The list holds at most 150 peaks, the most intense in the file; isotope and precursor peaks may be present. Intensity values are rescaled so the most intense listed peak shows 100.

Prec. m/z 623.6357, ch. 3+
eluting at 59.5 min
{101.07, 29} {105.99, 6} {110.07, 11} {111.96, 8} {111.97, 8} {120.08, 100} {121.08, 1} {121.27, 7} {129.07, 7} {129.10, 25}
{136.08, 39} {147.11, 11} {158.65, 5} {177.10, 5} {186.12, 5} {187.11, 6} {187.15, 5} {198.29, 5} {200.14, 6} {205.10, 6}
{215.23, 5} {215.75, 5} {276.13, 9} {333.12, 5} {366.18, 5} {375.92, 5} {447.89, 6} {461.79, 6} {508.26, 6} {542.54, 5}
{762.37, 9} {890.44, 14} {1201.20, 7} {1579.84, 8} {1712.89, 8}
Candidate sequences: {"GAFIM[+15.9949]DTQVGAGYTFFK": "strong, 90%"}
Modifications: oxidation on M5
Theoretical neutral mass: 1867.8815 Da
Bonds covered: 5 of 16
Protein: Outer membrane protein beta-barrel domain-containing protein (TPE_2784, S6A5C7)
Residues whose order the peaks leave open: G1-A2, I4-V9, G10-A11, G12-F16
Peaks accounted for:
  120.08 imm F
  136.08 imm Y
  101.07 a2
  129.10 y1-H2O
  890.44 y8
  147.11 y1
  762.37 y6
  276.13 b3
  129.07 b2
  121.08 imm F isotope

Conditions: Conditions of this sample: organism: Treponema pedis; material: cell pellet. Digestion of the proteins employed trypsin. MS/MS acquired on Q Exactive.